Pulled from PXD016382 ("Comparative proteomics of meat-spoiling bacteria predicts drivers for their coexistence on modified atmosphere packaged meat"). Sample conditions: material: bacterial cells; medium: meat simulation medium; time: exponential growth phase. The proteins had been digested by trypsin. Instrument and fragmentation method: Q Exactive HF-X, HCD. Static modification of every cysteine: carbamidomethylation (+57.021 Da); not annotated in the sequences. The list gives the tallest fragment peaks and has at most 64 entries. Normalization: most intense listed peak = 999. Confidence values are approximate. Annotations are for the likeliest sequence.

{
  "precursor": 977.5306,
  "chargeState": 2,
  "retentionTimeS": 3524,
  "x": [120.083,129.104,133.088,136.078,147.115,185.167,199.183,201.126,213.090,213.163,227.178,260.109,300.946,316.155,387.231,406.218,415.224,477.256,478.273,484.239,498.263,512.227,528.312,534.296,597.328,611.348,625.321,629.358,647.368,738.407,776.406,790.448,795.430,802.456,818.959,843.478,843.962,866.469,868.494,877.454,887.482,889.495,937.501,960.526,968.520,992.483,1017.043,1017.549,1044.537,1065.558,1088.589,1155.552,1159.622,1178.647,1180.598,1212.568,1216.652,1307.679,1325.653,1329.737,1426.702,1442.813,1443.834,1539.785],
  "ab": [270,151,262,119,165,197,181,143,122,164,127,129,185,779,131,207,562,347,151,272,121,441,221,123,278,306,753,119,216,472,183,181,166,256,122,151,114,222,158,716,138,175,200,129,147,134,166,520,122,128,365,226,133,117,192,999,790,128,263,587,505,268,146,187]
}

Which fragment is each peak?
147.115 y1, 406.218 y3, 477.256 y4, 647.368 y6, 776.406 y7, 889.495 y8, 960.526 y9, 1017.549 y10, 1088.589 y11, 1159.622 y12, 1216.652 y13, 1329.737 y14, 1442.813 y15, 790.448 y16^2, 818.959 y17^2, 868.494 y18^2, 512.227 b5, 625.321 b6, 738.407 b7, 795.430 b8, 866.469 b9, 937.501 b10, 1065.558 b12, 1178.647 b13, 1307.679 b14, 129.104 y1-18, 484.239 a5, 597.328 a6, 968.520 precursor-18^2, 199.183 internal LL-28, 227.178 internal LL, 260.109 internal CV

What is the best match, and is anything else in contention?
SMVGHLLGAAGAIEGIACVK
Confidence: confident, 99%
Further peaks fit a co-eluting peptide: SDLVITIGYDPIEYEAR (2+), giving 316.155 b3, 415.224 b4, 528.312 b5, 629.358 b6, 877.454 y7, 992.483 y8, 1155.552 y9, 1212.568 y10, 1325.653 y11, 1426.702 y12, 1539.785 y13